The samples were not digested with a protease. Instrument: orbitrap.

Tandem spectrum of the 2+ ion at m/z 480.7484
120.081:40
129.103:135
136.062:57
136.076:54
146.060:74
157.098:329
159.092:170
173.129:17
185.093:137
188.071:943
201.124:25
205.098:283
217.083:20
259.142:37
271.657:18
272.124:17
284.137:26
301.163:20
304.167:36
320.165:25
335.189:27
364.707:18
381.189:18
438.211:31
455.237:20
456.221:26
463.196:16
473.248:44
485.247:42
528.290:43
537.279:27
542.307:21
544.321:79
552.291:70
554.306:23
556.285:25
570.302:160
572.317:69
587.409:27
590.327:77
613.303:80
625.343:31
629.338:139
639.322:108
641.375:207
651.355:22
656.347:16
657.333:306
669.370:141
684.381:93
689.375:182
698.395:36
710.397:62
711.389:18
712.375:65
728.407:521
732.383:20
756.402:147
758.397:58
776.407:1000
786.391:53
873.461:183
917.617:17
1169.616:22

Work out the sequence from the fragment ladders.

The precursor sits at m/z 480.7484 with charge 2+, so the neutral mass is 959.482 Da.

For the y series, read from the C-terminus and start from water plus a proton (19.018):
y1 205.098: +186.080 = W
y2 304.167: +99.069 = V
y(n) 689.375: +385.208 = a gap that this step does not resolve
y(n) 776.407: +87.032 = S
y(n) 873.461: +97.054 = P
Step from the final y ion to the whole peptide (MH+): 87.03 = S

With a proton (1.007) as the starting point, the b ladder from the N-terminus reads:
b2 185.093: +184.086 = perhaps P + S (order unknown)
b3 272.124: +87.031 = S
b5 485.247: +213.123 = perhaps G + R, or N + V (order unknown)
b6 556.285: +71.038 = A
b7 657.333: +101.048 = T
b8 756.402: +99.069 = V
MH+ - H2O - last b ion: 186.08 = W

The steps fix SPS[213.123 Da]ATVW, where a mass stands for residues that they leave open.

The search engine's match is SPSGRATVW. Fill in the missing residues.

The gap of 213.123 is GR, calculated 213.123.
The whole peptide comes to 959.482 Da, against 959.482 measured.

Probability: 99%
Peak annotations: 157.098: a2, 159.092: imm(W), 173.129: internal-TV-CO, 185.093: b2, 201.124: internal-TV, 205.098: y1, 272.124: b3, 301.163: internal-SGR, 304.167: y2, 320.165: b7-H2O²⁺, 485.247: b5, 528.290: a6, 556.285: b6, 570.302: internal-PSGRAT, 629.338: a7, 639.322: b7-H2O, 657.333: b7, 689.375: y6, 728.407: a8, 756.402: b8, 758.397: y7-H2O, 776.407: y7, 873.461: y8